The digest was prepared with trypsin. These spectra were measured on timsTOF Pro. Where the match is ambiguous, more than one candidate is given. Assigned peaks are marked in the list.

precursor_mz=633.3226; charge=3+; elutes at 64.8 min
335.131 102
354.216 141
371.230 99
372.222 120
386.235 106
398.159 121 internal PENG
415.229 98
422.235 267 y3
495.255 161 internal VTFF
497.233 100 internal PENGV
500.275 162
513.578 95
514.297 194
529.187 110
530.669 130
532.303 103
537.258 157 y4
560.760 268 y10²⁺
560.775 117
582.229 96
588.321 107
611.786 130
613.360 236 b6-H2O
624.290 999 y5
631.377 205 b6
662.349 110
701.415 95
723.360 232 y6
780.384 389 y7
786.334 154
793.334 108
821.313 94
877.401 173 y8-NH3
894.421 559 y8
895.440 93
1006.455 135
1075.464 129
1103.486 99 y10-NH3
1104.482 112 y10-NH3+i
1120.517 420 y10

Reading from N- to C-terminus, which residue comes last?
Lysine (K).

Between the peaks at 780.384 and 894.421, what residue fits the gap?
The observed gap, 114.037, agrees with the residue mass of asparagine (N), 114.043.

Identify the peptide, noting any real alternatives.
IAVVTFFPENGVSDFQK
P(correct): 99%

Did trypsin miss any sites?
None.

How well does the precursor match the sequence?
The expected m/z is 633.3280, making the error -8.5 ppm.

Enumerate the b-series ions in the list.
b6.